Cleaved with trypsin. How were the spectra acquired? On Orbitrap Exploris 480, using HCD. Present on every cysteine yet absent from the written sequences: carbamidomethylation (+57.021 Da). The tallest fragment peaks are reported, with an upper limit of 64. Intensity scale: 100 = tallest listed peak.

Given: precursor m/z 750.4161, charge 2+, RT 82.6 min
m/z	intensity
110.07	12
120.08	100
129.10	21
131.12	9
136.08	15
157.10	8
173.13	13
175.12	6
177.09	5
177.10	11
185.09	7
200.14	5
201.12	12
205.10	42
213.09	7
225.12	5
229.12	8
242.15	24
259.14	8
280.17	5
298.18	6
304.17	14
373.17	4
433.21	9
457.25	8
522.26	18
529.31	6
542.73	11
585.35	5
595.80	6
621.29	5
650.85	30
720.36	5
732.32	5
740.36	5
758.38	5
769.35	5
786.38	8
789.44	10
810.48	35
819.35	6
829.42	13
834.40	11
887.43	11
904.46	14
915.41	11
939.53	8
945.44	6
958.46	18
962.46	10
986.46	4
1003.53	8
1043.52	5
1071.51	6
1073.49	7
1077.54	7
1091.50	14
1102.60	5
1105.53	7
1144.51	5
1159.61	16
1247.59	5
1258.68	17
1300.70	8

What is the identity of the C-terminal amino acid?
It is arginine (R).

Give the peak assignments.
175.12: y(1) +R
529.31: y(5)
810.48: y(8) +PLA
939.53: y(9) +E
1159.61: y(11) +GY
1258.68: y(12) +V
242.15: b(2) +IQ
225.12: b(2)-NH3
136.08: imm Y

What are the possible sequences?
IQVGYEPLAPTVGR [99%]

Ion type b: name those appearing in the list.
b2.

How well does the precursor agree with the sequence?
+2.2 ppm, based on a calculated m/z of 750.4145.

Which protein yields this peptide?
Mitochondrial carrier homolog 2 (MTCH2, Q9N285), residues 28 to 41.

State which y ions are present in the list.
y1, y5, y8, y9, y11 and y12.